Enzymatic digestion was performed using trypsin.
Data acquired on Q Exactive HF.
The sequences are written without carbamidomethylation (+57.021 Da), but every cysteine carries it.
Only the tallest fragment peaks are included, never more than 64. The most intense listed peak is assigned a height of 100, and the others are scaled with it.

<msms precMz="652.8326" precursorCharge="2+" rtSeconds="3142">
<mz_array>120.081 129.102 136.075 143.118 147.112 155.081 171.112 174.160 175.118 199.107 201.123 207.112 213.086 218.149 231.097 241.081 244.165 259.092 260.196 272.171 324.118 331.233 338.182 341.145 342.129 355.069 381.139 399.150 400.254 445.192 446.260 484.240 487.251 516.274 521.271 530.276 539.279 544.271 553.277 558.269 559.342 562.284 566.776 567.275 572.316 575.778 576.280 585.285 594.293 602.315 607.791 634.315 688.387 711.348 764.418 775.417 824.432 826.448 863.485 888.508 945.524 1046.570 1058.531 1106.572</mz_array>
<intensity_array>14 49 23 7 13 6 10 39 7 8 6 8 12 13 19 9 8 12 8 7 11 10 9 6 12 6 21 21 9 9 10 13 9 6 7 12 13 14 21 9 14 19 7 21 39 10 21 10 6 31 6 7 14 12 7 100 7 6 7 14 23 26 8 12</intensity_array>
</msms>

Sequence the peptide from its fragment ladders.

The precursor ion at m/z 652.8326 carries charge 2+, so its neutral mass is 1303.651 Da.

y series, read from the C-terminus, starting from water plus a proton (19.018):
y1 147.112: +128.094 = K
y2 218.149: +71.037 = A
y3 331.233: +113.084 = L/I
y4 446.260: +115.027 = D
y5 559.342: +113.082 = L/I
y6 688.387: +129.045 = E
y7 775.417: +87.030 = S
y8 888.508: +113.091 = L/I
y9 945.524: +57.016 = G
y10 1046.570: +101.046 = T
Interval from the last y ion to the full peptide (MH+): 258.09 = a mass that would fit E + E

Sequence with mass gaps: {258.09}TGLSELDLAK. L = Leu or Ile.

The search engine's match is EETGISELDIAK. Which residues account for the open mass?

258.09 = EE (calculated 258.085)
The whole peptide comes to 1303.651 Da, against 1303.651 measured.

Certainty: secure, 99%
Fragment assignments: {"147.112": "y1", "218.149": "y2", "331.233": "y3", "446.260": "y4", "559.342": "y5", "688.387": "y6", "775.417": "y7", "888.508": "y8", "945.524": "y9", "1046.570": "y10", "259.092": "b2", "129.102": "y1-H2O", "201.123": "y2-NH3", "241.081": "b2-H2O", "342.129": "b3-H2O", "399.150": "b4-H2O", "231.097": "a2", "445.192": "internal SELD"}